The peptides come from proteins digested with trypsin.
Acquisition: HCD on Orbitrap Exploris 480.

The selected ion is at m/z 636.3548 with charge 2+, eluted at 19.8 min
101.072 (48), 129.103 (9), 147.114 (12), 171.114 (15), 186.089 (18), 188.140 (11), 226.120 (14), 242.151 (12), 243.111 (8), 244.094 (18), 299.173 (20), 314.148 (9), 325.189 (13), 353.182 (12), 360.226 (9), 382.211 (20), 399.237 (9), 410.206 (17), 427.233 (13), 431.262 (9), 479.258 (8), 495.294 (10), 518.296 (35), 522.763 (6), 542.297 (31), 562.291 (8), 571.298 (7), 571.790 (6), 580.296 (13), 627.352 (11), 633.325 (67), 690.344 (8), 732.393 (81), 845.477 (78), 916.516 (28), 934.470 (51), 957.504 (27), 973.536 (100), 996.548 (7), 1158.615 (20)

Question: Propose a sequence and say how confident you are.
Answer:
#1 LGQGALVDSANVK | 0.99

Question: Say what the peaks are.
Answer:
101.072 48 imm. Q
129.103 9 y1-H2O
147.114 12 y1
171.114 15 b2
186.089 18 internal-GQ
188.140 11 n/a
226.120 14 n/a
242.151 12 internal-GAL
243.111 8 internal-GQG
244.094 18 n/a
299.173 20 b3
314.148 9 internal-GQGA
325.189 13 n/a
353.182 12 n/a
360.226 9 y3
382.211 20 n/a
399.237 9 a5
410.206 17 b5-NH3
427.233 13 b5
431.262 9 y4
479.258 8 n/a
495.294 10 n/a
518.296 35 y5
522.763 6 n/a
542.297 31 y11-H2O²⁺
562.291 8 n/a
571.298 7 y12-NH3²⁺
571.790 6 n/a
580.296 13 n/a
627.352 11 precursor-H2O²⁺
633.325 67 y6
690.344 8 n/a
732.393 81 y7
845.477 78 y8
916.516 28 y9
934.470 51 n/a
957.504 27 n/a
973.536 100 y10
996.548 7 n/a
1158.615 20 y12

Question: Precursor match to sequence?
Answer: Theoretical m/z 636.3513; mass error +5.4 ppm.

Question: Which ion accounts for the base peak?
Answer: That's y10 at m/z 973.536, in other words the last 10 residues (GALVDSANVK), charge 1+.

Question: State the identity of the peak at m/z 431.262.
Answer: The ion y4 gives the peak at m/z 431.262; it corresponds to the last 4 residues (ANVK), charge 1+.